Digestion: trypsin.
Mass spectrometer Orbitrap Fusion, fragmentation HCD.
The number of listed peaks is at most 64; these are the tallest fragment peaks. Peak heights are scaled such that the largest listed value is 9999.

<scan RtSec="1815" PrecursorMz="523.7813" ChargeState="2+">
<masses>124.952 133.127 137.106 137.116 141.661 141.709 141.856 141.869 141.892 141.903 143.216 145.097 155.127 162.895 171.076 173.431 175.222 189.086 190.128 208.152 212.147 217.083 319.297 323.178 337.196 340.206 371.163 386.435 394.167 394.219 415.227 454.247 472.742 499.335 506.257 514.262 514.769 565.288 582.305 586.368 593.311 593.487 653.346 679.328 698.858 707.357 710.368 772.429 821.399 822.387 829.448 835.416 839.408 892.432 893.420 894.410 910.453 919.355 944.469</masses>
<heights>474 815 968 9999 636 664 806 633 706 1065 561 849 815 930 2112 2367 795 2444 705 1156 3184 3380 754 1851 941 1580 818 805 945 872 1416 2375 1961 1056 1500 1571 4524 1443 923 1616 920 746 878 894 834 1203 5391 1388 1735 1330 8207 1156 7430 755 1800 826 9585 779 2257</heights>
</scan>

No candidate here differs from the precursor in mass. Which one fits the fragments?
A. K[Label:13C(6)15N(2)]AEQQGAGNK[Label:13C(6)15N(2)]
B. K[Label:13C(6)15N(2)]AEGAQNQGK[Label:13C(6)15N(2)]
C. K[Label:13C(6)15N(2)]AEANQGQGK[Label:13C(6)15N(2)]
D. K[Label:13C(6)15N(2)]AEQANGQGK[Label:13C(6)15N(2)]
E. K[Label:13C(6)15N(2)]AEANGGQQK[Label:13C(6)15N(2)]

B
Compare the matched b and y ions: 10 for A, 16 for B, 11 for C, 12 for D and 7 for E.

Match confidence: confident, 99%
Peak annotations: y1-H2O (137.116), y1 (155.127), b2 (208.152), y2 (212.147), y3-NH3 (323.178), b3 (337.196), y3 (340.206), b4 (394.219), y4 (454.247), parent-H2O²⁺ (514.769), y5-NH3 (565.288), y5 (582.305), b6 (593.311), y6 (653.346), b7 (707.357), y7 (710.368), y8-H2O (821.399), y8-NH3 (822.387), b8 (835.416), y8 (839.408), b9 (892.432), y9-NH3 (893.420), y9 (910.453)